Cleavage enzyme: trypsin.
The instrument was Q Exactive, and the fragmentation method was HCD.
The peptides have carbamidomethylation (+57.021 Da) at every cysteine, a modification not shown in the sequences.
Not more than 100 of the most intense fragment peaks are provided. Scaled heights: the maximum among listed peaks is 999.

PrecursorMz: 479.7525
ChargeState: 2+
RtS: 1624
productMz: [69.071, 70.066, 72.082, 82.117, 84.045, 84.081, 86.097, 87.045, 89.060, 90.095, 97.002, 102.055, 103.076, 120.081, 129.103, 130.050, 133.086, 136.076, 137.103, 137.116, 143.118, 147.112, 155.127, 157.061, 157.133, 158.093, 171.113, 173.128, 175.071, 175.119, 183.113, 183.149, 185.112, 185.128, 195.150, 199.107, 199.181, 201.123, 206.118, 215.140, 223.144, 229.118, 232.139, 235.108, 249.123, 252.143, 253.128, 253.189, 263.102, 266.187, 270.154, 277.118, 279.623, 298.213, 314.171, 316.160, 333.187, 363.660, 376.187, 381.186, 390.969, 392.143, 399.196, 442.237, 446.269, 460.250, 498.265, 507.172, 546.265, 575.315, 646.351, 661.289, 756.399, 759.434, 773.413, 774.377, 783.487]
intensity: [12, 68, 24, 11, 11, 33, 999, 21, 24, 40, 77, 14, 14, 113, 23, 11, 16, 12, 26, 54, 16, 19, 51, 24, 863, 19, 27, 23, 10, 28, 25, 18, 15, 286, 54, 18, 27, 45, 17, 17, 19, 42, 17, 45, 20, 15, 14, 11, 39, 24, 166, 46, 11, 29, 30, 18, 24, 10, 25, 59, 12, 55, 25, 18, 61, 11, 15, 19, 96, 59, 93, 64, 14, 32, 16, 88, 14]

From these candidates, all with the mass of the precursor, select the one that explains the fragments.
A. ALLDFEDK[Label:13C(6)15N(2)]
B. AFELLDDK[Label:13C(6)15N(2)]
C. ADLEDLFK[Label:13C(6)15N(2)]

Candidate A, ALLDFEDK[Label:13C(6)15N(2)]. The counts of b and y ions that match are 8 for A, 3 for B and 1 for C.

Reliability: almost certain, 99%
Peaks accounted for: imm(E-H2O) (84.045) | imm(L/I) (86.097) | imm(E) (102.055) | imm(F) (120.081) | y1-H2O (137.116) | y1 (155.127) | a2 (157.133) | b2 (185.128) | internal LD-CO (201.123) | internal LD (229.118) | internal DF-CO (235.108) | internal FE-CO (249.123) | y2-H2O (252.143) | y2-NH3 (253.128) | internal DF (263.102) | y2 (270.154) | internal FE (277.118) | b3 (298.213) | internal LDF (376.187) | y3-H2O (381.186) | internal DFE (392.143) | y3 (399.196) | internal DFED (507.172) | y4 (546.265) | y5 (661.289) | y6 (774.377)